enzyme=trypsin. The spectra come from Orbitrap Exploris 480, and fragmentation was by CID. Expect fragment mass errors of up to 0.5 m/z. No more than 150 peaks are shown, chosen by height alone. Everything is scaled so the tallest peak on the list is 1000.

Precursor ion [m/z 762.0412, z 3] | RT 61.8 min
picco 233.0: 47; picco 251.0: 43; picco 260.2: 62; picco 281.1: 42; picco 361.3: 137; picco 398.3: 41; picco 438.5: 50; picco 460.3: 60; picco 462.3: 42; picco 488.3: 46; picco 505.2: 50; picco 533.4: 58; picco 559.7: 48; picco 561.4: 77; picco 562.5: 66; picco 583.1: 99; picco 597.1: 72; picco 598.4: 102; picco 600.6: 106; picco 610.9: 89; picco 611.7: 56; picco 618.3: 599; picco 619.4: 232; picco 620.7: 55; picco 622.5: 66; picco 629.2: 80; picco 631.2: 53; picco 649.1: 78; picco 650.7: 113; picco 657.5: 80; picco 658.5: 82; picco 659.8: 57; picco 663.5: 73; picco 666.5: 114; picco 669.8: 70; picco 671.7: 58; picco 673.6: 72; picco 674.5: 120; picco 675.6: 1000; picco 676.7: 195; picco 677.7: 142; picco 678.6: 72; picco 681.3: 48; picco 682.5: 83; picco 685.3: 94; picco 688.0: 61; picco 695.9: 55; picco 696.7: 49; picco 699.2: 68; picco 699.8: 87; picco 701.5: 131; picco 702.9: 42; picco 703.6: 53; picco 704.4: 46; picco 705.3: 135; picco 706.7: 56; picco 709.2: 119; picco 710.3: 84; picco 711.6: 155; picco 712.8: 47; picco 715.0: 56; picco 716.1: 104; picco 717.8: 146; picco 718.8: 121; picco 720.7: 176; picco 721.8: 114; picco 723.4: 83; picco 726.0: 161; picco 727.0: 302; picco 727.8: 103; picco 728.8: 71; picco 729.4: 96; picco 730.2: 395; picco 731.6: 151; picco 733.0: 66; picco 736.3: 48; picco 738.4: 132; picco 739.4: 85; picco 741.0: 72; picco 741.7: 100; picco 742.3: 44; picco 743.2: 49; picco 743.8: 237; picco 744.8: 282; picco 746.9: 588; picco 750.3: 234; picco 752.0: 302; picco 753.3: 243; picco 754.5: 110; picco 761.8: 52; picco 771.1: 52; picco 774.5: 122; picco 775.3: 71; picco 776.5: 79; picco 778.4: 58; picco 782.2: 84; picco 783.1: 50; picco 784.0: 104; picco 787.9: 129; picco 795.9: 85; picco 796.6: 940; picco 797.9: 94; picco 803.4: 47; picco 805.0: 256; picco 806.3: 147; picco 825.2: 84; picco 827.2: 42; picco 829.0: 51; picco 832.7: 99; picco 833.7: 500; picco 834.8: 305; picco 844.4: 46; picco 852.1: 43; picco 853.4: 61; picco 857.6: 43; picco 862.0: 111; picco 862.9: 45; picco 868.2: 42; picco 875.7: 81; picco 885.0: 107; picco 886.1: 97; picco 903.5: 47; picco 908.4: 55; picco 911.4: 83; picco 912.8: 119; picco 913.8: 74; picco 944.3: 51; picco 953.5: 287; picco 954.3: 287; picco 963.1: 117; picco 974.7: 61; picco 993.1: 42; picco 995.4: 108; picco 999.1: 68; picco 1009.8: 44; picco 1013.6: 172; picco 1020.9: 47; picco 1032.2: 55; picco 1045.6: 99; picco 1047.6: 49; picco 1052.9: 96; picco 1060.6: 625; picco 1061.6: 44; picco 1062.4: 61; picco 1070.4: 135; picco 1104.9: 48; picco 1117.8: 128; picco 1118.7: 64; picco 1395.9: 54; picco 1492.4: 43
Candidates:
1. YGAAVVVMAFDEVGQADTRER - 0.55
2. something unlisted - 0.45
Peak assignments:
b12-18^2 618.3
b16^2 805.0
y9-18 1013.6
b14^2 705.3
b18^2 912.8
y6-18 729.4
b16-18^2 795.9
y3 460.3
b9-18 844.4
b5 462.3